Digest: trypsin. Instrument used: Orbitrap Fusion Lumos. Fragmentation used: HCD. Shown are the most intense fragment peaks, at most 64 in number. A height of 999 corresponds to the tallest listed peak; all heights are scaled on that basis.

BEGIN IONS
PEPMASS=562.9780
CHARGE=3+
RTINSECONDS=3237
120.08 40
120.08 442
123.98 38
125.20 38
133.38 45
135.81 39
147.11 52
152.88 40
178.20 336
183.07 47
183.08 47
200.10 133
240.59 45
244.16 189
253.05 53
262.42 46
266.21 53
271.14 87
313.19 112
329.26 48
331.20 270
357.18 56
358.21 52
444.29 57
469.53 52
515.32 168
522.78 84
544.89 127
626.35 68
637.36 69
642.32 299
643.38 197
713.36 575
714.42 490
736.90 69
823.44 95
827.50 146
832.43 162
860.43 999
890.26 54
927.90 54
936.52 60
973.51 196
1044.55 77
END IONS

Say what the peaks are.
120.08 is imm. F, 147.11 is y1, 200.10 is int AQ, 244.16 is y2, 271.14 is int AQA, 313.19 is y3-18, 331.20 is y3, 357.18 is b6(2+), 444.29 is y4, 515.32 is y5, 522.78 is b9(2+), 626.35 is y6-17, 637.36 is y12(2+), 642.32 is b5, 643.38 is y6, 713.36 is b6, 714.42 is y7, 827.50 is y8, 832.43 is a7, 860.43 is b7, 973.51 is b8, 1044.55 is b9

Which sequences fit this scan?
RQELDAFLAQALSPK (confidence 99%)

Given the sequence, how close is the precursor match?
Calc. m/z 562.9773, error +1.2 ppm.